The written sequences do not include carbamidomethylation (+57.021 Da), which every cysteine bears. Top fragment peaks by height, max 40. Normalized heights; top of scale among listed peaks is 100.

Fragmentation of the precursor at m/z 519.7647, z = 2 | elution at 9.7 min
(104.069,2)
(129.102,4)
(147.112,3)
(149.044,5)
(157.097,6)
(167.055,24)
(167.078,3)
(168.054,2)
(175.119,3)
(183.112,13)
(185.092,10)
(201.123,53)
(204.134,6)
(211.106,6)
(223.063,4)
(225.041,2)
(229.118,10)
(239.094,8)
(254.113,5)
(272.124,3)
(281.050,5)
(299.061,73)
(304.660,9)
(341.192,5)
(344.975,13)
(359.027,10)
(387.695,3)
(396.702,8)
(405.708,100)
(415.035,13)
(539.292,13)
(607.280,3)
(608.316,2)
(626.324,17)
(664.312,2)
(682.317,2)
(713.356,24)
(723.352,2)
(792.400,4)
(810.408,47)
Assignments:
129.10 y1-H2O
147.11 y1
157.10 int PS-CO
185.09 int PS
201.12 a2
204.13 y2
211.11 b2-H2O
229.12 b2
254.11 int PSS-H2O
272.12 int PSS
304.66 y6-H2O++
341.19 y3
396.70 y8-H2O++
405.71 y8++
539.29 y5
607.28 int PSSPTH
608.32 y6-H2O
626.32 y6
713.36 y7
792.40 y8-H2O
810.41 y8
Possible peptides:
* EVPSSPTHGK 99%
Theoretical neutral mass: 1037.5142 Da
Precursor error: +0.6 ppm
Share of listed intensity explained: 64%
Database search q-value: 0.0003
Protein's organism: Marchantia polymorpha
Measured neutral mass: 1037.515 Da
Order not shown by the fragments: E1-V2, P6-T7

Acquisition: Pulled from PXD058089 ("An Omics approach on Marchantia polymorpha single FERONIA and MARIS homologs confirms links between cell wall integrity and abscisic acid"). Derived from Marchantia polymorpha. Recorded for this sample: run type: fraction series; material: thallus with rhizoids; pooled conditions: Tak-1, Tak-2, Mpfer-1, Mpmri-1; extract: strong cation exchange fractionation; fraction: SCX fraction 6. Digested with trypsin. Spectra were acquired by HCD fragmentation; the instrument was Q Exactive Plus.